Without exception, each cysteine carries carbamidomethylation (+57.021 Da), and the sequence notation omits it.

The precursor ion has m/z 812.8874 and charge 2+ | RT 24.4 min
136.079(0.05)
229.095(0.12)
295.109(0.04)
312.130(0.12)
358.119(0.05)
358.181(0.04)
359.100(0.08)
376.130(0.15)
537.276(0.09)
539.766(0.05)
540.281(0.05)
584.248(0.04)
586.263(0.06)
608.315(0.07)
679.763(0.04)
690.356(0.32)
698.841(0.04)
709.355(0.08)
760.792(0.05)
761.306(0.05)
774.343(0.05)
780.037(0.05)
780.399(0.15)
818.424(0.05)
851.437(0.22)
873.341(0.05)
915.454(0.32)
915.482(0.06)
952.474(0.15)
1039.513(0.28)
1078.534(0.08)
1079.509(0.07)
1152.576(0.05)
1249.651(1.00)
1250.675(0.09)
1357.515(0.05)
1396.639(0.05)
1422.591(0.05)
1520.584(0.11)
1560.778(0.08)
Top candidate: NNM[Oxidation]PLSTAATANFTR
Estimated confidence: 99%
Precursor error: -4.5 ppm
Bond coverage: 9 of 14
Marked peaks: 229.095 b2; 312.130 b3-CH4SO; 358.119 b3-H2O; 358.181 internal M[Oxidation]PL; 359.100 b3-NH3; 376.130 b3; 537.276 y4; 586.263 b5; 608.315 y5; 698.841 y13 2+; 709.355 y6; 774.343 b7; 780.399 y7; 851.437 y8; 952.474 y9; 1039.513 y10; 1249.651 y12

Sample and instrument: Proteins were cut into peptides with trypsin. Run on TripleTOF 5600.